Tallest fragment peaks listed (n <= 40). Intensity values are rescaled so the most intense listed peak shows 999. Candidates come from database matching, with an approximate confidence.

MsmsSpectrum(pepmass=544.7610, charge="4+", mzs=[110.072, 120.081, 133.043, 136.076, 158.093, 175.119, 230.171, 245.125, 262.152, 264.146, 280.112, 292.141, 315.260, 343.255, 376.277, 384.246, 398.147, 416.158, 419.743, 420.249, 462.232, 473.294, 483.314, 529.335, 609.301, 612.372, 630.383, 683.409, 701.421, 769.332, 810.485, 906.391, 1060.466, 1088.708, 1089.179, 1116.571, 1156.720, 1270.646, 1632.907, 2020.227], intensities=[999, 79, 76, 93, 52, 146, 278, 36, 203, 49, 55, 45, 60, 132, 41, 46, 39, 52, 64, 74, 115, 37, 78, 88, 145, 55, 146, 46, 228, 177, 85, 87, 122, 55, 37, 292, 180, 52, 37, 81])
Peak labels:
- 110.072: Imm-H
- 120.081: Imm-F
- 133.043: Imm-C(cam)
- 136.076: Imm-Y
- 158.093: y1-NH3
- 175.119: y1
- 230.171: intact tag
- 245.125: y2-NH3
- 262.152: y2
- 292.141: PGH internal
- 315.260: a1
- 343.255: b1
- 416.158: HYD internal
- 419.743: b5++
- 462.232: y4
- 529.335: b2
- 609.301: y5
- 612.372: b3-H2O
- 630.383: b3
- 683.409: b4-H2O
- 701.421: b4
- 769.332: y6
- 906.391: y7
- 1060.466: y9
- 1116.571: b7
- 1270.646: b9
Suggested sequence: [TMT6plex]-IWTAHYDPGHC[Carbamidomethyl]FAESR (firm, 99%)
PTMs: a TMT 6/10/11-plex tag on the N-terminus and carbamidomethylation on C11; Formula: C95[13C]4H139N26[15N]O27S; Precursor error: -0.5 ppm; Explained intensity: 81%; Bonds covered: 12 of 15; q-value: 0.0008; Protein match: Alpha-1,3/1,6-mannosyltransferase ALG2 (ALG2, Q9H553); Taxon: Homo sapiens; Neutral mass: 2175.015 Da; Residues the ladder does not order: Y6-D7, P8-G9, A13-E14

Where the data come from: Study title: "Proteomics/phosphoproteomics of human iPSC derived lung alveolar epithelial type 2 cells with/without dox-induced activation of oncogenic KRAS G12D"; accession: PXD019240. The sample is from Homo sapiens. Experimental condition: strain: iPSC line with NKX2-1 GFP and SFTPC tdTomato reporters; material: iPSC-derived alveolar epithelial type 2 cells; genotype: doxycycline-inducible KRAS G12D in AAVS1; extract: whole proteome; tmt mix: doxycycline vs vehicle. Proteolysis: trypsin. Note that the instrument was Q Exactive HF-X. Multiply charged fragments may be listed at their singly charged m/z, since the data were charge-deconvoluted.